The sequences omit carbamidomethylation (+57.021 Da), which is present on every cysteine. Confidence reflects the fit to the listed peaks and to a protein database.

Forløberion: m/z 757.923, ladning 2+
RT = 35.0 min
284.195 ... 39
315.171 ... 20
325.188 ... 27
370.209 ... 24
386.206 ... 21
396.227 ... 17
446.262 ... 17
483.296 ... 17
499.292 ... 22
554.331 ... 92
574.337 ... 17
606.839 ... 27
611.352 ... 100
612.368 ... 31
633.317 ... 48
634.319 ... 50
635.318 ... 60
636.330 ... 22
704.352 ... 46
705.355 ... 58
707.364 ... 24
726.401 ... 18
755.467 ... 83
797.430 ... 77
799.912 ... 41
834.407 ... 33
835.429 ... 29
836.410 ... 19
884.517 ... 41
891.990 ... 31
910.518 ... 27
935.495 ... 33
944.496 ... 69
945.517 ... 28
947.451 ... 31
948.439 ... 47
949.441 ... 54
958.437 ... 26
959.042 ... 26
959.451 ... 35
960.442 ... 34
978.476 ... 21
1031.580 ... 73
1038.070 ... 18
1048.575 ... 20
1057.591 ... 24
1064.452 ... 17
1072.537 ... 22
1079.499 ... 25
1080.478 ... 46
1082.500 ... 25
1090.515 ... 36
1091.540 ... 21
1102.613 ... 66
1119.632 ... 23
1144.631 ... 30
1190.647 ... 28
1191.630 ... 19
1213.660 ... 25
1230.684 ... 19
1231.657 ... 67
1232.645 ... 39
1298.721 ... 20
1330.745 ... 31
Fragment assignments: 284.20: b3, 554.33: y6, 611.35: y7, 797.43: y8, 944.50: y9, 1057.59: y10, 1144.63: y11, 1213.66: y12-18, 1231.66: y12
Candidates:
1. AIVSSLFWGPPGVGK (99%)
PTMs: none
Chemical formula: C73H111N17O18
Bonds covered: 7 of 14
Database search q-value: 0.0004
Protein: Replication-associated recombination protein A (MXAN_2846, Q1D8G6)
Position in protein: 53-67
Protein's organism: Myxococcus xanthus
Measured neutral mass: 1513.831 Da
Residues whose order the peaks leave open: A1-V3, P10-K15
Likely co-fragmented peptide: LGIQAFEPVLIEGK (2+, m/z 757.43): 446.26: y4, 483.30: b5, 755.47: y7, 1031.58: y9, 1102.61: y10

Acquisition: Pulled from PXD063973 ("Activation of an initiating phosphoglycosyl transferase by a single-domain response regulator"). Sampled organism(s): Myxococcus xanthus DK 1622. Digested with trypsin. The spectra come from Orbitrap Exploris 480, and fragmentation was by HCD.